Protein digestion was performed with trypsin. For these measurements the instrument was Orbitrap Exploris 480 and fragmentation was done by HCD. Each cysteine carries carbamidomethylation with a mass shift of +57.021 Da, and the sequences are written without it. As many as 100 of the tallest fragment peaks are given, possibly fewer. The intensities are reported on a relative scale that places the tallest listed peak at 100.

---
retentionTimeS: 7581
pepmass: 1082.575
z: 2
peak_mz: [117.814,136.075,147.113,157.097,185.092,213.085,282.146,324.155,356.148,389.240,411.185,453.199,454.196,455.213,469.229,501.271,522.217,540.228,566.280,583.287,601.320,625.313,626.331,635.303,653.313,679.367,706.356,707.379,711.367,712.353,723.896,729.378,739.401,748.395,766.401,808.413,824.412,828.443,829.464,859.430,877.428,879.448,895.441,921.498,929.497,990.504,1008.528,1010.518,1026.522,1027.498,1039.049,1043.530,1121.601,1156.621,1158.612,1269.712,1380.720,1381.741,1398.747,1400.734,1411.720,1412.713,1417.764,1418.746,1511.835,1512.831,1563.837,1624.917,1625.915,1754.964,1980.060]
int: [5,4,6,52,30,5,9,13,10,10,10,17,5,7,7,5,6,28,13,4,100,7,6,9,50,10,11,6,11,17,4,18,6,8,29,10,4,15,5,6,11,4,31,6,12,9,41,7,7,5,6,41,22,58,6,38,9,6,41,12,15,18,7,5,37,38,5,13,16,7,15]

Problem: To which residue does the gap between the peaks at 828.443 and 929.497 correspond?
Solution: Observed difference: 101.054. Matching residue: threonine (T). Residue mass: 101.048.

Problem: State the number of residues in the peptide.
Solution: A total of 19 residues.

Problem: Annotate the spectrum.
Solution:
| m/z | ion |
|---|---|
| 147.113 | y1 |
| 157.097 | a2 |
| 185.092 | b2 |
| 213.085 | internal-PD |
| 282.146 | b3 |
| 324.155 | internal-PPE |
| 356.148 | internal-PEE |
| 389.240 | y3 |
| 411.185 | b4 |
| 453.199 | internal-PPEE |
| 455.213 | internal-PDLE |
| 469.229 | internal-PEEI |
| 522.217 | b5-H2O |
| 540.228 | b5 |
| 566.280 | internal-PPEEI |
| 601.320 | y5 |
| 635.303 | b6-H2O |
| 653.313 | b6 |
| 679.367 | internal-PPEEIL |
| 711.367 | y6-H2O |
| 712.353 | y6-NH3 |
| 729.378 | y6 |
| 748.395 | b7-H2O |
| 766.401 | b7 |
| 828.443 | y7 |
| 877.428 | b8-H2O |
| 895.441 | b8 |
| 929.497 | y8 |
| 990.504 | b9-H2O |
| 1008.528 | b9 |
| 1026.522 | y9-NH3 |
| 1039.049 | y18^2+ |
| 1043.530 | y9 |
| 1121.601 | b10 |
| 1156.621 | y10 |
| 1269.712 | y11 |
| 1380.720 | y12-H2O |
| 1381.741 | y12-NH3 |
| 1398.747 | y12 |
| 1417.764 | b13-H2O |
| 1418.746 | b13-NH3 |
| 1511.835 | y13 |
| 1512.831 | y13 13C |
| 1563.837 | b14 |
| 1624.917 | y14 |
| 1625.915 | y14 13C |
| 1980.060 | y17 |

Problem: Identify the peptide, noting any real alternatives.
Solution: SPPEEILEILNTVQPDLEK [99%]

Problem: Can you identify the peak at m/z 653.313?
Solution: Ion: b6. m/z: 653.313. Corresponds to the first 6 residues (SPPEEI), charge 1+.

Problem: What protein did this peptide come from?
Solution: Glutamate--tRNA ligase (gltX, Q1MBL0, Rhizobium johnstonii), residues 396 to 414 (shared; other genes: 1).

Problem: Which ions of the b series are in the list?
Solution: b2, b3, b4, b5, b6, b7, b8, b9, b10 and b14.